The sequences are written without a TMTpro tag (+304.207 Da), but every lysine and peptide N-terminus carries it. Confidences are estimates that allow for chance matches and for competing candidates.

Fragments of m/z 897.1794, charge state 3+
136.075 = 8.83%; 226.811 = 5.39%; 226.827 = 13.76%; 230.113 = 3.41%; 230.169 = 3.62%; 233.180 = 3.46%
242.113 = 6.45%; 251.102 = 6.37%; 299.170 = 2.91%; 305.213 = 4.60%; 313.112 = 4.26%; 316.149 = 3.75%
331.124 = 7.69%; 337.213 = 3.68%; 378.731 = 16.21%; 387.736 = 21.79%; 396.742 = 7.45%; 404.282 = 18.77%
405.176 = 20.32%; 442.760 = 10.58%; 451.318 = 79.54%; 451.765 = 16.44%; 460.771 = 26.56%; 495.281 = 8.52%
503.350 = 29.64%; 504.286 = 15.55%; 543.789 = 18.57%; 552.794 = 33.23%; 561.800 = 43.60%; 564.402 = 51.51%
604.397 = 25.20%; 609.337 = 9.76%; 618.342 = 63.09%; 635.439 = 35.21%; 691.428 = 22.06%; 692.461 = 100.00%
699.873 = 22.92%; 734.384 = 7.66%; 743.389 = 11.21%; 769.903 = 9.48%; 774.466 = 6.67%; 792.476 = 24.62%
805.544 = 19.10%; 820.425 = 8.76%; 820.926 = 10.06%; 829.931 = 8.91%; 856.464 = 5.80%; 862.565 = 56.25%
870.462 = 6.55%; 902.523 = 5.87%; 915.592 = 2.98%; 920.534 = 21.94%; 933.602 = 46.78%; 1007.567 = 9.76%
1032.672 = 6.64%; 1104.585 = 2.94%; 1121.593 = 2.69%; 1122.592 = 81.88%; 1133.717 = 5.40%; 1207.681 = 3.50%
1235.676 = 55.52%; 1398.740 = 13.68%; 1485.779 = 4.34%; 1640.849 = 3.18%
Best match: VVTSTQSDIYSATVAGIGALK (tentative, 50%); or VVTSTQSDLYSATVAGIGALK (tentative, 50%)
I/L variants: identical fragment masses.
Precursor neutral mass: 2688.516 Da
Explained peaks (top candidate): imm Y 136.08, internal TQ 230.11, internal YS 251.10, internal AGIG 299.17, whole tag 305.21, internal QSD-H2O 313.11, internal SDI 316.15, internal QSD 331.12, b1+ 404.28, y1+ 451.32, b2+ 503.35, y2+ 564.40, b3+ 604.40, y3+ 635.44, b4+ 691.43, y4+ 692.46, b5-H2O+ 774.47, b5+ 792.48, y5+ 805.54, y6+ 862.57, b6-H2O+ 902.52, b6+ 920.53, y7+ 933.60, b7+ 1007.57, y8+ 1032.67, b8-H2O+ 1104.59, b8+ 1122.59, y9+ 1133.72, a9+ 1207.68, b9+ 1235.68, b10+ 1398.74, b11+ 1485.78

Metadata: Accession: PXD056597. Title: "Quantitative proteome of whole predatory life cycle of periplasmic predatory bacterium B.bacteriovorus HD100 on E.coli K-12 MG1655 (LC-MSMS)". Derived from Bdellovibrio bacteriovorus HD100. Experimental condition: strain: HD100 and K-12 MG1655; material: cell pellet; genotype: wild type; medium: Ca/HEPES buffer. Proteins were subjected to digestion with trypsin. The spectra were recorded on Orbitrap Fusion Lumos.